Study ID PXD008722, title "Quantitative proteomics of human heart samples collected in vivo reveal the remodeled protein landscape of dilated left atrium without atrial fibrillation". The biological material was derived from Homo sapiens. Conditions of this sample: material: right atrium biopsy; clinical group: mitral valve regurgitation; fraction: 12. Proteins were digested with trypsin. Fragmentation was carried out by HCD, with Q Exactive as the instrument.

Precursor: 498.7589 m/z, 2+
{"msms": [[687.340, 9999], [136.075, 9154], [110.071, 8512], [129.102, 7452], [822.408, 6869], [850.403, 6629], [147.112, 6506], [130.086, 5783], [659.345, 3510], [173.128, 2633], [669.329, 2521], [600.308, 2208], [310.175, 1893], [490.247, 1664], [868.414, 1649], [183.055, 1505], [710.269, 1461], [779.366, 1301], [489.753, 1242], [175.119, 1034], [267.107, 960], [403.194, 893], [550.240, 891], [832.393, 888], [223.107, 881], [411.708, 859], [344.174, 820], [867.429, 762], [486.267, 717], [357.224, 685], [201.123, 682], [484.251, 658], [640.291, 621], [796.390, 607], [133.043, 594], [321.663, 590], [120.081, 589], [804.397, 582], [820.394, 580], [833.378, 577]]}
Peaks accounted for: 687.340 -> b(6) | 136.075 -> immonium Y | 129.102 -> y(1)-H2O | 822.408 -> a(7) | 850.403 -> b(7) | 147.112 -> y(1) | 130.086 -> y(1)-NH3 | 659.345 -> a(6) | 173.128 -> a(2) | 669.329 -> b(6)-H2O | 600.308 -> b(5) | 310.175 -> y(2) | 490.247 -> precursor-NH3^2 | 779.366 -> y(6)-NH3 | 489.753 -> precursor-H2O^2 | 832.393 -> b(7)-H2O | 344.174 -> b(6)^2 | 486.267 -> b(4) | 357.224 -> b(3) | 201.123 -> b(2) | 640.291 -> y(5) | 796.390 -> y(6) | 833.378 -> b(7)-NH3
Rank 1: SLRENSYK (0.99)
Theoretical neutral mass: 995.5036 Da
Error: -0.4 ppm
Intensity explained: 77%
Bond coverage: 6 of 7
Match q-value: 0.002
From protein: Ankyrin repeat domain-containing protein 1 (ANKRD1, Q15327)
Observed mass: 995.503 Da
Cleavage: one end was not made by the enzyme